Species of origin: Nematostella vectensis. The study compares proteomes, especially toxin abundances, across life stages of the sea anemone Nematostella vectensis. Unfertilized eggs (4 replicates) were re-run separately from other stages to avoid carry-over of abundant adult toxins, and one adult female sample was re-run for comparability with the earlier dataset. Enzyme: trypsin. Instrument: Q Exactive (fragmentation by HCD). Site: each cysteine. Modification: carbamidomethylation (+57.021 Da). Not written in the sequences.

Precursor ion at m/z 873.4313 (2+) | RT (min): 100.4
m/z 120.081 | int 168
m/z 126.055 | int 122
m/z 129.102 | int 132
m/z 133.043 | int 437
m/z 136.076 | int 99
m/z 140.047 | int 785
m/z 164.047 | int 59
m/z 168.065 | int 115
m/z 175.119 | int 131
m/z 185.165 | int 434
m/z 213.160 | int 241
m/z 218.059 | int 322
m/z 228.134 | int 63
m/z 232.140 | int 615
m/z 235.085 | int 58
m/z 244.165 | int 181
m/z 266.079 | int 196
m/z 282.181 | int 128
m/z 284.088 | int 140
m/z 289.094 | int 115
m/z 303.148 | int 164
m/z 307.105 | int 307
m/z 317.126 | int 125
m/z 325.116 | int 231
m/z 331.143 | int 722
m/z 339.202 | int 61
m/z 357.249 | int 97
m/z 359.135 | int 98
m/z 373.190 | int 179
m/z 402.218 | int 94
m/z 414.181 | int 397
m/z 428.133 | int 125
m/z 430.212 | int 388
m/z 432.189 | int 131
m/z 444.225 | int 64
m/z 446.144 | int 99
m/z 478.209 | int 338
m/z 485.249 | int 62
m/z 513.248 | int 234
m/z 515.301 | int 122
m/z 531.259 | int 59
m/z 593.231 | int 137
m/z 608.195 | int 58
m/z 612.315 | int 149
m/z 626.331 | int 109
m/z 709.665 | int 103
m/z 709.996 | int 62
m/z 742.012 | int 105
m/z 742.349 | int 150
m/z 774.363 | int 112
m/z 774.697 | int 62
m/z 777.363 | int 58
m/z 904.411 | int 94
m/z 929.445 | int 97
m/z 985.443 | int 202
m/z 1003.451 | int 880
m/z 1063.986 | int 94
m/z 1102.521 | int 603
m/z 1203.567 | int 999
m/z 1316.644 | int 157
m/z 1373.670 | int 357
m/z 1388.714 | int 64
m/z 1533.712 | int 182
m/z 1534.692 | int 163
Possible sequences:
1) VICGLTVEPALDMDGR (prob. 99%)
Cleavages seen: 11 of 15 | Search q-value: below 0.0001
Annotation:
m/z 120.081 | int 168 | ann none
m/z 126.055 | int 122 | ann none
m/z 129.102 | int 132 | ann none
m/z 133.043 | int 437 | ann imm(C(cam))
m/z 136.076 | int 99 | ann none
m/z 140.047 | int 785 | ann none
m/z 164.047 | int 59 | ann none
m/z 168.065 | int 115 | ann none
m/z 175.119 | int 131 | ann y1+
m/z 185.165 | int 434 | ann a2+
m/z 213.160 | int 241 | ann b2+
m/z 218.059 | int 322 | ann int CG
m/z 228.134 | int 63 | ann none
m/z 232.140 | int 615 | ann y2+
m/z 235.085 | int 58 | ann none
m/z 244.165 | int 181 | ann none
m/z 266.079 | int 196 | ann none
m/z 282.181 | int 128 | ann int PAL
m/z 284.088 | int 140 | ann none
m/z 289.094 | int 115 | ann none
m/z 303.148 | int 164 | ann none
m/z 307.105 | int 307 | ann none
m/z 317.126 | int 125 | ann none
m/z 325.116 | int 231 | ann none
m/z 331.143 | int 722 | ann int ICG
m/z 339.202 | int 61 | ann none
m/z 357.249 | int 97 | ann none
m/z 359.135 | int 98 | ann none
m/z 373.190 | int 179 | ann b3+
m/z 402.218 | int 94 | ann a4+
m/z 414.181 | int 397 | ann none
m/z 428.133 | int 125 | ann none
m/z 430.212 | int 388 | ann b4+
m/z 432.189 | int 131 | ann int CGLT
m/z 444.225 | int 64 | ann int ICGL
m/z 446.144 | int 99 | ann none
m/z 478.209 | int 338 | ann y4+
m/z 485.249 | int 62 | ann none
m/z 513.248 | int 234 | ann none
m/z 515.301 | int 122 | ann none
m/z 531.259 | int 59 | ann none
m/z 593.231 | int 137 | ann y5+
m/z 608.195 | int 58 | ann none
m/z 612.315 | int 149 | ann none
m/z 626.331 | int 109 | ann b6-H2O+
m/z 709.665 | int 103 | ann none
m/z 709.996 | int 62 | ann none
m/z 742.012 | int 105 | ann none
m/z 742.349 | int 150 | ann none
m/z 774.363 | int 112 | ann none
m/z 774.697 | int 62 | ann none
m/z 777.363 | int 58 | ann y7+
m/z 904.411 | int 94 | ann none
m/z 929.445 | int 97 | ann none
m/z 985.443 | int 202 | ann y9-H2O+
m/z 1003.451 | int 880 | ann y9+
m/z 1063.986 | int 94 | ann none
m/z 1102.521 | int 603 | ann y10+
m/z 1203.567 | int 999 | ann y11+
m/z 1316.644 | int 157 | ann y12+
m/z 1373.670 | int 357 | ann y13+
m/z 1388.714 | int 64 | ann none
m/z 1533.712 | int 182 | ann y14+
m/z 1534.692 | int 163 | ann none